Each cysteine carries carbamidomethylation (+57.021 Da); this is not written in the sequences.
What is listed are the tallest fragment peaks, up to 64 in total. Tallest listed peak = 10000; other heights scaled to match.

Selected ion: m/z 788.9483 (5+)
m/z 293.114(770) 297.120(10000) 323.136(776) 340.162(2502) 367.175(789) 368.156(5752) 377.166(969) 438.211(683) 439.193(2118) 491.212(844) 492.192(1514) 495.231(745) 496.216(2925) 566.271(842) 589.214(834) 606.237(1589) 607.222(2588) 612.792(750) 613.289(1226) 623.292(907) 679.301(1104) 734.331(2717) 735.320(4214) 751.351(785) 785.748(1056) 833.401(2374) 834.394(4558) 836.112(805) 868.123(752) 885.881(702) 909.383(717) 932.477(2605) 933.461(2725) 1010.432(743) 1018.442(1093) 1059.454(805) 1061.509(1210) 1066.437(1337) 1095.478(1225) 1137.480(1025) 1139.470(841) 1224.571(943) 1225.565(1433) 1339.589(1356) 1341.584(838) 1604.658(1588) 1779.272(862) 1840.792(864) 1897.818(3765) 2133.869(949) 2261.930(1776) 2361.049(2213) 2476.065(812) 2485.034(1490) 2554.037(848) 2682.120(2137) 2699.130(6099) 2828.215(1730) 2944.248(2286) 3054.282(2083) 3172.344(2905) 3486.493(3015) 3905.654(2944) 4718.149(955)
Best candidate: QQGAAGAGQTQDGGHTDAGPTHGTADDVDYEVVKDNDDK, 0.90
Chemical formula: C159H242N50O68; Theoretical neutral mass: 3939.7016 Da; Error: +0.9 ppm; Share of listed intensity explained: 57%; Bond coverage: 15 of 38; Protein match: Chaperone protein DnaK (dnaK, A0A0B7GVT9); Protein positions: 599-637; Measured neutral mass: 3939.705 Da; Residues whose order the peaks leave open: Q1-Q9, T10-D12, G13-T16, A18-H22, T24-V28, D37-K39
What each peak is: 293.114 [int. YE] | 297.120 [b3-NH3] | 367.175 [b4-H2O] | 368.156 [b4-NH3] | 377.166 [y3] | 438.211 [b5-H2O] | 439.193 [b5-NH3] | 491.212 [y4] | 495.231 [b6-H2O] | 496.216 [b6-NH3] | 566.271 [b7-H2O] | 589.214 [y5-NH3] | 606.237 [y5] | 612.792 [y10 2+] | 623.292 [b8-H2O] | 734.331 [y6] | 751.351 [b9-H2O] | 833.401 [y7] | 932.477 [y8] | 1059.454 [y19-H2O 2+] | 1061.509 [y9] | 1095.478 [b12-H2O] | 1224.571 [y10] | 1339.589 [y11] | 1840.792 [y16] | 1897.818 [y17] | 2361.049 [y22] | 2476.065 [y23] | 2485.034 [b27-H2O] | 2699.130 [b29-H2O] | 2828.215 [y27] | 3054.282 [y29-NH3] | 3172.344 [y30]

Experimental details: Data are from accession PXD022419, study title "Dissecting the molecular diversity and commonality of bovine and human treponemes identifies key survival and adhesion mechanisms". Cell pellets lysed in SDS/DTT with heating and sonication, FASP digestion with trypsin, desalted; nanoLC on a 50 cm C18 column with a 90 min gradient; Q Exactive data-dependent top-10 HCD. The sample: organism: Treponema phagedenis; material: cell pellet. Protease for the digest: trypsin. Instrument used: Q Exactive.